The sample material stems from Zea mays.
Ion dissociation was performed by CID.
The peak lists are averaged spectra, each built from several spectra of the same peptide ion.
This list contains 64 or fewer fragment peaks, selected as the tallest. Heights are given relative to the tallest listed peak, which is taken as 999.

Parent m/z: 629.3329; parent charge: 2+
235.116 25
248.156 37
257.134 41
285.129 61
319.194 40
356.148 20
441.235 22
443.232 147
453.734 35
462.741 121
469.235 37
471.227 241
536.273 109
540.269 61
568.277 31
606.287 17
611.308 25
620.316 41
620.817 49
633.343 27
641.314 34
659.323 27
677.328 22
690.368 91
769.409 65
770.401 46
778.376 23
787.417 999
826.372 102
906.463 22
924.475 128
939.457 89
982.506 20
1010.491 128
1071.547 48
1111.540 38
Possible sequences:
1) SVFHPGSNLATK: 99%
Modifications: none; Elemental formula: C56H88N16O17; Explained intensity: 94%; Bond coverage: 9 of 11; Order not shown by the fragments: S1-V2, S7-N8
Assigned peaks:
* 235.116 = internal-HP
* 248.156 = y2
* 257.134 = internal-FH-CO
* 285.129 = internal-FH
* 319.194 = y3
* 356.148 = internal-PGSN
* 443.232 = a4
* 453.734 = y9-H2O 2+
* 462.741 = y9 2+
* 469.235 = internal-PGSNL
* 471.227 = b4
* 536.273 = y10 2+
* 540.269 = internal-PGSNLA
* 568.277 = b5
* 620.316 = parent-H2O 2+
* 620.817 = parent-NH3 2+
* 633.343 = y6
* 690.368 = y7
* 769.409 = y8-H2O
* 770.401 = y8-NH3
* 787.417 = y8
* 826.372 = b8
* 906.463 = y9-H2O
* 924.475 = y9
* 939.457 = b9
* 982.506 = a10
* 1010.491 = b10
* 1071.547 = y10
* 1111.540 = b11